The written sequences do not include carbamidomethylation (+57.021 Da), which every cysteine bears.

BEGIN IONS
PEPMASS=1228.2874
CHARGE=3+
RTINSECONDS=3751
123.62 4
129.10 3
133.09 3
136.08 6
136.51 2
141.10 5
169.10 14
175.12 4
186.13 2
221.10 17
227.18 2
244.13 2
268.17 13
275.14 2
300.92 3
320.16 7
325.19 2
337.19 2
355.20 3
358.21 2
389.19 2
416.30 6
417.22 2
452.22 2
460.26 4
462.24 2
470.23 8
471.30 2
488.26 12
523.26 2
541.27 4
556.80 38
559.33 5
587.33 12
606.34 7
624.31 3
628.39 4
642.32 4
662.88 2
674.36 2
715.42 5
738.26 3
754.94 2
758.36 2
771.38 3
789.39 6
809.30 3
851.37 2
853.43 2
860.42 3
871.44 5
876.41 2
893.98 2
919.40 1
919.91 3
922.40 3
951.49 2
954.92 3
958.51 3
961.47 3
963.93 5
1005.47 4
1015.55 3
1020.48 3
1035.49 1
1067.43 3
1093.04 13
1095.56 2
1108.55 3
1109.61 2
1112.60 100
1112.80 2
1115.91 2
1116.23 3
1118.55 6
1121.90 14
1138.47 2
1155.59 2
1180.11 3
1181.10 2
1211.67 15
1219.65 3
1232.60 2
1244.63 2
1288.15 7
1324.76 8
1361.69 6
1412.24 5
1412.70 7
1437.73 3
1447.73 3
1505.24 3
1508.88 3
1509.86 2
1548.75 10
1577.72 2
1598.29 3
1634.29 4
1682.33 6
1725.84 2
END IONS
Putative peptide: YGVPAVSDATFSEINTEDYDALLVPGGWSPDKLR - firm
PTMs: none; Molecular formula: C166H248N40O55; Error: +15.3 ppm; Bond coverage: 25 of 33; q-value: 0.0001; Protein: Deglycase general stress protecting enzyme (pfpI, A0A1D2L6T8); Location: 50-83; Organism: Brochothrix thermosphacta; Order not shown by the fragments: Y1-G2, N15-E17, Y19-D20, A21-L22, G27-W28, P30-D31, K32-L33
Peak labels:
m/z 1112.60: y10+
m/z 556.80: y10++
m/z 221.10: b2+
m/z 1211.67: y11+
m/z 169.10: internal PA
m/z 1121.90: y31+++
m/z 268.17: internal VPA
m/z 488.26: b5+
m/z 587.33: b6+
m/z 1548.75: y28++
m/z 470.23: internal PAVSD
m/z 1324.76: y12+
m/z 606.34: y11++
m/z 1288.15: y23++
m/z 320.16: b3+
m/z 789.39: b8+
m/z 416.30: y3+
m/z 136.08: imm. Y
m/z 1361.69: y24++
m/z 1682.33: y31++
m/z 559.33: a6+
m/z 715.42: y6+
m/z 141.10: internal PA-CO
m/z 460.26: a5+
m/z 541.27: internal PAVSDA
m/z 628.39: y5+
m/z 175.12: y1+
m/z 1505.24: y27++
m/z 1447.73: y26++
m/z 1598.29: y29++
m/z 1015.55: y9+
m/z 355.20: internal PAVS
m/z 771.38: b8-H2O+
m/z 1180.11: y21++
m/z 1108.55: b11+
m/z 1508.88: y14+
m/z 958.51: y8+
m/z 860.42: b9+
m/z 961.47: b10+
m/z 1437.73: b14+
m/z 754.94: y14++
m/z 1095.56: y10-NH3+
m/z 674.36: b7+
m/z 662.88: y12++
m/z 358.21: y6++
m/z 1244.63: y22++
m/z 951.49: y17++
m/z 417.22: b4+
m/z 244.13: internal DK
m/z 893.98: y16++
m/z 325.19: internal GVPA
m/z 227.18: internal LL

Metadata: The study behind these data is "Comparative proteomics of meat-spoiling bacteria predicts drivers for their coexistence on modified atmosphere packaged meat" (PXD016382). Conditions of this sample: material: bacterial cells; medium: meat simulation medium; time: exponential growth phase. The proteins had been digested by trypsin. Which instrument and fragmentation? Q Exactive HF-X and HCD.